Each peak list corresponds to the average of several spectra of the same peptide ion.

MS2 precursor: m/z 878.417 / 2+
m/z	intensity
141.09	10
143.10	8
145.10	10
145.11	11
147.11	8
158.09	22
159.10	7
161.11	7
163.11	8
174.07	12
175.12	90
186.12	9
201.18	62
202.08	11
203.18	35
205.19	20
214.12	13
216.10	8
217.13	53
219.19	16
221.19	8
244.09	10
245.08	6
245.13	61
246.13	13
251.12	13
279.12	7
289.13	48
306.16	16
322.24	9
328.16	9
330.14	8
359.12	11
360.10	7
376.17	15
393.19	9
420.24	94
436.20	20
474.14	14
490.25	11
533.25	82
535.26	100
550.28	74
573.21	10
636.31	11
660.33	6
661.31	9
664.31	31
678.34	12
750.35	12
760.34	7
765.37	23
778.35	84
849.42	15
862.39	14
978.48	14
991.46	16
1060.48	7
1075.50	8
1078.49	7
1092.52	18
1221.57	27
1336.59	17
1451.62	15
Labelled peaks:
y1	175.12
y2	306.16
y4	550.28
y5	678.34
y6	765.37
y8	978.48
y9	1092.52
y10	1221.57
y11	1336.59
b1	420.24
b2	535.26
b3	664.31
b4	778.35
b6	991.46
b7	1078.49
y1-NH3	158.09
y2-NH3	289.13
y3-NH3	436.20
y4-NH3	533.25
y5-NH3	661.31
y7-NH3	862.39
y9-NH3	1075.50
b4-H2O	760.34
b7-H2O	1060.48
a3	636.31
a4	750.35
internal NV-CO	186.12
internal NS	202.08
internal NV	214.12
internal SQ	216.10
internal PF-CO	217.13
internal EN	244.09
internal DE	245.08
internal PF	245.13
internal FM-CO	251.12
internal FM	279.12
internal NVN	328.16
internal NSQ	330.14
internal DEN	359.12
internal PFM	376.17
internal PF M+1	246.13
Peptide: [+304.2054]-DDENVNSQPFMR
Certainty: near certain
Modifications: an iTRAQ 8-plex tag on the N-terminus
Elemental formula: C66[13C]7H114N21[15N]O26S
Order taken from the database: V5-N6, P9-F10

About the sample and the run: Sampled organism(s): Arabidopsis thaliana. Fragmentation | HCD.